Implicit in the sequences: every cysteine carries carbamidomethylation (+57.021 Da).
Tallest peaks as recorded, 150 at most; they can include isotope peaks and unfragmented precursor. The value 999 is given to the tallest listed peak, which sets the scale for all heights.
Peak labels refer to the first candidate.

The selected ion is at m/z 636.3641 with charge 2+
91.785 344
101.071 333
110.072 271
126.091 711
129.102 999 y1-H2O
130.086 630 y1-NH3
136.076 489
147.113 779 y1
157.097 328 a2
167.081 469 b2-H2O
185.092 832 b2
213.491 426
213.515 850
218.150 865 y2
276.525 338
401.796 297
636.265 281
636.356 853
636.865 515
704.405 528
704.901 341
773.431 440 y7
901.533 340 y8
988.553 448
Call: PSVSKEILAEAK
Match probability: 0.99
Elemental formula: C56H98N14O19
Precursor error: +0.3 ppm
Observed mass: 1270.714 Da

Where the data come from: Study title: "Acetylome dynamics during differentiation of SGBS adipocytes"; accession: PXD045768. The sample was prepared from Homo sapiens. The study follows how protein lysine acetylation changes as human SGBS preadipocytes differentiate into mature adipocytes. Cells were sampled at the start of differentiation (day 0), at an intermediate stage (day 6) and at the end (day 12), in triplicate. Acetylated peptides were enriched and measured by label-free proteomics alongside the complementary proteome. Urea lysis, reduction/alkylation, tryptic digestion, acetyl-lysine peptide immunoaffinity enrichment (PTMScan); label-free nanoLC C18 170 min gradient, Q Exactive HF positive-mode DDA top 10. Peptides were produced with trypsin as the protease. Instrument = Q Exactive HF.